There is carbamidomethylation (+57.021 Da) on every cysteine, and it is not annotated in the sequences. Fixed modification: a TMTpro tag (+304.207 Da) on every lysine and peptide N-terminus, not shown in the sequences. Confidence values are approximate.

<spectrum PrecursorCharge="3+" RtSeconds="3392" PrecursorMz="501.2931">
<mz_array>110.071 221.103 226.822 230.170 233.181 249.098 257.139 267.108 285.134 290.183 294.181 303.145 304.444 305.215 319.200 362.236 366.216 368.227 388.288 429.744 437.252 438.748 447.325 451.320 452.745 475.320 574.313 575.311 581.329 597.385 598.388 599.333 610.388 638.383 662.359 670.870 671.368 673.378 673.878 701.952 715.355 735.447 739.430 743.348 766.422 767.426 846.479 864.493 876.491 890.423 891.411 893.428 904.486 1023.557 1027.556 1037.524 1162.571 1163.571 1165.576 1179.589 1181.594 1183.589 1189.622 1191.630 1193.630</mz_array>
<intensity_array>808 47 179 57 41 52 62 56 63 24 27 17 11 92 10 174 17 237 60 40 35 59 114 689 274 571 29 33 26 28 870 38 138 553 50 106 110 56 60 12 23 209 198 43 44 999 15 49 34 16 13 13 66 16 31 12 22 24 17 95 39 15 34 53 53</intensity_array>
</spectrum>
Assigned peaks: 110.071 imm(H) | 249.098 int(EH-H2O) | 257.139 int(HF-CO) | 267.108 int(EH) | 285.134 int(HF) | 305.215 whole tag | 362.236 b1 | 368.227 y3 2+ | 447.325 a2 | 451.320 y1 | 452.745 b5 2+ | 475.320 b2 | 598.388 y2 | 610.388 a3 | 638.383 b3 | 735.447 y3 | 739.430 a4 | 767.426 b4 | 846.479 y4-H2O | 864.493 y4 | 876.491 a5 | 904.486 b5 | 1027.556 y5
Best candidate: GLYEHFK (99%)
Elemental formula: C59[13C]14H110N12[15N]4O17
Monoisotopic mass: 1500.8586 Da
Precursor mass error: -0.7 ppm
Explained intensity: 79%
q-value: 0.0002
Source protein: 4-hydroxy-tetrahydrodipicolinate synthase (dapA, Q6MRM9)
Residues: 115-121
Residues the ladder does not order: none

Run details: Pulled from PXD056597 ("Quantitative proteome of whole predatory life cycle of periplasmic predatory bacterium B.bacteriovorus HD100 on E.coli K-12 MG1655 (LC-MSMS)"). Sample organism: Bdellovibrio bacteriovorus HD100. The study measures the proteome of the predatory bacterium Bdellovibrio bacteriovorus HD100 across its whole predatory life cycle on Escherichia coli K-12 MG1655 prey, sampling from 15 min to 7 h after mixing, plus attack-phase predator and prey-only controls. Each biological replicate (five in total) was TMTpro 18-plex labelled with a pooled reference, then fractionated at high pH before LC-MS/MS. Protease used: trypsin. The measurements were made on Orbitrap Fusion Lumos.